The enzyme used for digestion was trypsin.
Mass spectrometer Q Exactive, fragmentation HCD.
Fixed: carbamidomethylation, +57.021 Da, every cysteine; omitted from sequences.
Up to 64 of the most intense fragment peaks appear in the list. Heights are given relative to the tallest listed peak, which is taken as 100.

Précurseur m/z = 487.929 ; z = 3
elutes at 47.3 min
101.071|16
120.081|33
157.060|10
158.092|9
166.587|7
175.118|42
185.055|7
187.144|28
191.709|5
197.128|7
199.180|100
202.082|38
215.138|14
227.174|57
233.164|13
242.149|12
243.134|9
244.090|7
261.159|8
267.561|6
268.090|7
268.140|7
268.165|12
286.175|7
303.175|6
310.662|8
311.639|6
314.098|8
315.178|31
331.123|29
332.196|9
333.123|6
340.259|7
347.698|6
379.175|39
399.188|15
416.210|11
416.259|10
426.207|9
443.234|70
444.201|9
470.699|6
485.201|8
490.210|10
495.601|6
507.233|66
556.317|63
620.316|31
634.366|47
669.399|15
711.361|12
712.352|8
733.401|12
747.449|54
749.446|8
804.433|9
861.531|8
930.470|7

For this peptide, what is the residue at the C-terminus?
Arginine, R.

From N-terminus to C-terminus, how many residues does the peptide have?
The peptide is 13 residues long.

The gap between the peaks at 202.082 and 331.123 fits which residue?
Measured gap 129.041 versus residue mass 129.043: a match to glutamate (E).

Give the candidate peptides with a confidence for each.
SNEILTAIIQGM[Oxidation]R (0.99)

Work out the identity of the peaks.
175.118 (y1+); 379.175 (y3+); 507.233 (y4+); 620.316 (y5+); 310.662 (y5++); 733.401 (y6+); 804.433 (y7+); 202.082 (b2+); 331.123 (b3+); 158.092 (y1-NH3+); 315.178 (y3-CH4SO+); 443.234 (y4-CH4SO+); 490.210 (y4-NH3+); 556.317 (y5-CH4SO+); 669.399 (y6-CH4SO+); 185.055 (b2-NH3+); 314.098 (b3-NH3+); 711.361 (b7-H2O+); 712.352 (b7-NH3+); 268.165 (LTA-H2O internal); 286.175 (LTA internal); 333.123 (QGM[Oxidation] internal); 101.071 (imm Q)

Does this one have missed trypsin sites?
No.

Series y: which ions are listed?
y1, y3, y4, y5, y6 and y7.

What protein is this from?
Importin subunit beta-1 (KPNB1, Q14974), residues 170 to 182.